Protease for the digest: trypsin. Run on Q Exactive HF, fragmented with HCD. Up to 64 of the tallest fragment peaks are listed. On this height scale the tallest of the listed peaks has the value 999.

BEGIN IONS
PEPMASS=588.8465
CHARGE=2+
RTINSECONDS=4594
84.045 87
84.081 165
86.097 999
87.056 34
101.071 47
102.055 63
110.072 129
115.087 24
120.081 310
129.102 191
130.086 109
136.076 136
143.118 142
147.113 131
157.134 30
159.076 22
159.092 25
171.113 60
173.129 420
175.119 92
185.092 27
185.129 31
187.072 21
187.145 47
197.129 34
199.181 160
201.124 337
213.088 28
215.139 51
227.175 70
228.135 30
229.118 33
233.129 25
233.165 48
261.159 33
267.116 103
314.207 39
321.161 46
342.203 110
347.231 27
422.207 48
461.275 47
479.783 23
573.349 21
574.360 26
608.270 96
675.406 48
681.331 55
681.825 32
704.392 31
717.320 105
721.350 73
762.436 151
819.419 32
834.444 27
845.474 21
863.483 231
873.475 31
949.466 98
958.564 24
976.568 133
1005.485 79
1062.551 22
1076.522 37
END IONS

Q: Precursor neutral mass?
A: From (m/z − 1.00728) × 2 we get 1175.678 Da.

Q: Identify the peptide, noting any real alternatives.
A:
  SLLTSTINSIK (0.99)

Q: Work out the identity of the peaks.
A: imm K-NH3 at 84.081, imm L/I at 86.097, imm N at 87.056, y1-H2O+ at 129.102, y1-NH3+ at 130.086, y1+ at 147.113, a2+ at 173.129, int. LT-CO at 187.145, int. LT-H2O at 197.129, int. LL-CO at 199.181, b2+ at 201.124, int. LT at 215.139, int. LL at 227.175, int. IN at 228.135, b3+ at 314.207, y3+ at 347.231, y4+ at 461.275, y9-H2O++ at 479.783, y5+ at 574.360, y6+ at 675.406, y7+ at 762.436, y8-H2O+ at 845.474, y8+ at 863.483, y9-H2O+ at 958.564, y9+ at 976.568